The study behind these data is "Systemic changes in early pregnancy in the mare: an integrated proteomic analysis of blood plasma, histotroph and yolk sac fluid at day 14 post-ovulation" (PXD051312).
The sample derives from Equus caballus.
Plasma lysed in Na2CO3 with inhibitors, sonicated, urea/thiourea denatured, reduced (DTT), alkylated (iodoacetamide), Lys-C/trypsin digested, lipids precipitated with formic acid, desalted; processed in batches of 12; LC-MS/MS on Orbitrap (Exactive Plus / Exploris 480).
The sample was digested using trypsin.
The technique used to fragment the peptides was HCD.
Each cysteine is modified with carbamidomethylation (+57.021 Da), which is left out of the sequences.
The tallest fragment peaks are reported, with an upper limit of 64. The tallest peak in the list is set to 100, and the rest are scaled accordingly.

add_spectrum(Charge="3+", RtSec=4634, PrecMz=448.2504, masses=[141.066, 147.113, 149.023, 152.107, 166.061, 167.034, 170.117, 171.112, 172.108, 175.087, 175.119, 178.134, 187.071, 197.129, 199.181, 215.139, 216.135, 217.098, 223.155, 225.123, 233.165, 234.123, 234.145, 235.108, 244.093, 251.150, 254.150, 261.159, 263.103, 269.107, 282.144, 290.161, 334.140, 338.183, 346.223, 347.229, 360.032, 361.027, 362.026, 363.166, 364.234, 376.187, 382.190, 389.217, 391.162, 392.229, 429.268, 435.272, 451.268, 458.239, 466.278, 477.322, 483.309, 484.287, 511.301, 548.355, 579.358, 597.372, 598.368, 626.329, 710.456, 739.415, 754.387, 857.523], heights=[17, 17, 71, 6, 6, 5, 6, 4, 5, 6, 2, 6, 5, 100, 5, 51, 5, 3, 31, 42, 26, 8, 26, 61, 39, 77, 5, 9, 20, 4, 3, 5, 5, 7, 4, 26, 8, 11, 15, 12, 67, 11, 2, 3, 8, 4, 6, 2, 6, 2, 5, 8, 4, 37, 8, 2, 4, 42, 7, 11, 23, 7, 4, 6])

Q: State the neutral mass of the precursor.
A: 1341.729 Da, obtained as 3 × (m/z − 1.00728).

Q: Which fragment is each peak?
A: {"y1": 147.113, "a2": 215.139, "y2-H2O": 216.135, "b2-H2O": 225.123, "y2": 234.145, "internal-GAD": 244.093, "b3-H2O": 282.144, "internal-ADF": 334.140, "internal-HIS": 338.183, "y3": 347.229, "internal-ILH": 364.234, "internal-DFI": 376.187, "internal-GADF": 391.162, "y7^2+": 429.268, "internal-LHIS": 451.268, "y4-H2O": 466.278, "internal-ILHI": 477.322, "y4": 484.287, "internal-FILH": 511.301, "y5-H2O": 579.358, "y5": 597.372, "y6": 710.456, "y7": 857.523}

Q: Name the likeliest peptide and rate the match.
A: ELGADFILHISK [confident, 99%]

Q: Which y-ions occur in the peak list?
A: y1, y2, y3, y4, y5, y6 and y7.